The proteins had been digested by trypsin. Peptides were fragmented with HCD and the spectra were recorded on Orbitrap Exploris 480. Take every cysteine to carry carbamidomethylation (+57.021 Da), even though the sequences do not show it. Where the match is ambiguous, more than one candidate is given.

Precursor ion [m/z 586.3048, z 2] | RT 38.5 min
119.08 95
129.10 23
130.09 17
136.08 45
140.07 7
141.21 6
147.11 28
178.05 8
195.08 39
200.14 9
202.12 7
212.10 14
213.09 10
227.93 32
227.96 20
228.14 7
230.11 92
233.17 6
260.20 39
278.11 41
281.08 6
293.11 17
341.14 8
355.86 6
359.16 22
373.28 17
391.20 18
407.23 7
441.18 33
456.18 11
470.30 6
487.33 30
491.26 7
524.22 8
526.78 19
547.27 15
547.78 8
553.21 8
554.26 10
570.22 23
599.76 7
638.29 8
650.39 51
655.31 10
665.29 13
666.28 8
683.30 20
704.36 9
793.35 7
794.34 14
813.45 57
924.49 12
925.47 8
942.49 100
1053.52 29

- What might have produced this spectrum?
  TQEYYNILK
Estimated probability: 99%

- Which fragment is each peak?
  y7+ (942.49) | b2+ (230.11) | y6+ (813.45) | y5+ (650.39) | imm(Y) (136.08) | internal YN (278.11) | y2+ (260.20) | internal YYN (441.18) | y4+ (487.33) | y8-NH3+ (1053.52) | y1+ (147.11) | internal EYYN (570.22) | y1-H2O+ (129.10) | b3+ (359.16) | y8-H2O++ (526.78) | internal YNI (391.20) | y1-NH3+ (130.09) | y3+ (373.28) | internal EY (293.11) | b2-H2O+ (212.10) | y7-H2O+ (924.49) | internal EYY (456.18) | internal YYNI (554.26) | b2-NH3+ (213.09) | internal NI-CO (200.14) | y7-NH3+ (925.47) | b3-H2O+ (341.14) | a2+ (202.12) | y6++ (407.23) | internal NI (228.14) | y4-NH3+ (470.30)